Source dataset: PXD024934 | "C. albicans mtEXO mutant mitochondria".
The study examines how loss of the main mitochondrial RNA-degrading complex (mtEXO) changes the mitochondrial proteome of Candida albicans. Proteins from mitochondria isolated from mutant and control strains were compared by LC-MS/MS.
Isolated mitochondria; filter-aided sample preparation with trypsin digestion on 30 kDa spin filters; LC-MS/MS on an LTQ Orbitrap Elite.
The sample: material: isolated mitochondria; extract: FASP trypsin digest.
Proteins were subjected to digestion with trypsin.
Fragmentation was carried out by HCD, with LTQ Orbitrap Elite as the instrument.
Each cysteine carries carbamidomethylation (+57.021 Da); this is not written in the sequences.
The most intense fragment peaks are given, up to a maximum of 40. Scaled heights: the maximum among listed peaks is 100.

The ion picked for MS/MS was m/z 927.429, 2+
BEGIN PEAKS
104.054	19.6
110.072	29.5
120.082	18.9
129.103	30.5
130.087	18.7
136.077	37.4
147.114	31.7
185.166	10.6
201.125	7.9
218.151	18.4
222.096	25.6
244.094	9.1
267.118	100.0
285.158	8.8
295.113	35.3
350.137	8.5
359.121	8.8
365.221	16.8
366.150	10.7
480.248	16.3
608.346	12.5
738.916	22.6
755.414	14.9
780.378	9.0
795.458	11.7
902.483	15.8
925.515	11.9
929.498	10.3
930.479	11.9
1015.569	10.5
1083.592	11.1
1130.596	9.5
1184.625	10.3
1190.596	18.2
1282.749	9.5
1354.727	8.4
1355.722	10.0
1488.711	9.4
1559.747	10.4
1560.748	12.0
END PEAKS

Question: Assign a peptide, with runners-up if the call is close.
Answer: MYADDQDLFFKDFAK [confident, 99%]

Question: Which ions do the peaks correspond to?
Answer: Imm-M (104.054) | Imm-F (120.082) | y1-H2O+ (129.103) | y1-NH3+ (130.087) | Imm-Y (136.077) | y1+ (147.114) | y2-NH3+ (201.125) | y2+ (218.151) | DQ internal (244.094) | a2+ (267.118) | b2+ (295.113) | YAD internal (350.137) | DDQ internal (359.121) | y3+ (365.221) | b3+ (366.150) | y4+ (480.248) | y5+ (608.346) | y6+ (755.414) | y13++ (780.378) | y7+ (902.483) | y8+ (1015.569) | y9+ (1130.596) | y12+ (1488.711) | y13+ (1559.747) | y13+ isotope (1560.748)

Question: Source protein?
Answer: Cytochrome c peroxidase, mitochondrial (CCP1, Q5AEN1), residues 322 to 336.

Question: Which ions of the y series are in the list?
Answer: y1, y2, y3, y4, y5, y6, y7, y8, y9, y12 and y13.

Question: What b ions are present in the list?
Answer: b2 and b3.